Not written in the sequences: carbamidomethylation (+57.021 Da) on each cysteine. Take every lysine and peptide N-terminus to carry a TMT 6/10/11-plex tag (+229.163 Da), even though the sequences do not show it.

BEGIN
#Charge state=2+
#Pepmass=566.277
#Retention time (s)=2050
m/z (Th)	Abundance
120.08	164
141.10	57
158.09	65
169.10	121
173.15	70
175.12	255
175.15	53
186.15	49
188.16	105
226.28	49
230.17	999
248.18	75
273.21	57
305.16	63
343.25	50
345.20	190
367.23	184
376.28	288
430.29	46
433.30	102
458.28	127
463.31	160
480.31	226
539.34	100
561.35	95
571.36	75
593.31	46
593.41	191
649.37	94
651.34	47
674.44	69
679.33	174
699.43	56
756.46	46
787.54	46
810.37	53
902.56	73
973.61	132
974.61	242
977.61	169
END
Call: SSMGSMFR - fairly high, 90%
Elemental formula: C44[13C]4H79N12[15N]O14S2
Bonds covered: 3 of 7
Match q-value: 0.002
Protein's organism: Homo sapiens
Order taken from the database: S1-S5
Explained peaks:
imm F: 120.08
y1-NH3: 158.09
y1: 175.12
whole tag: 230.17
y2-NH3: 305.16
b5: 679.33
b6: 810.37

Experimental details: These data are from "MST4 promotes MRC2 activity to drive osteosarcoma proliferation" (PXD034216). The sample comes from Homo sapiens. Sample conditions: strain: SaOS-2; material: osteosarcoma cells; tmt mix: MST4 overexpression and empty vector control, three replicates each. Enzyme: trypsin. The spectra come from Orbitrap Fusion, and fragmentation was by HCD.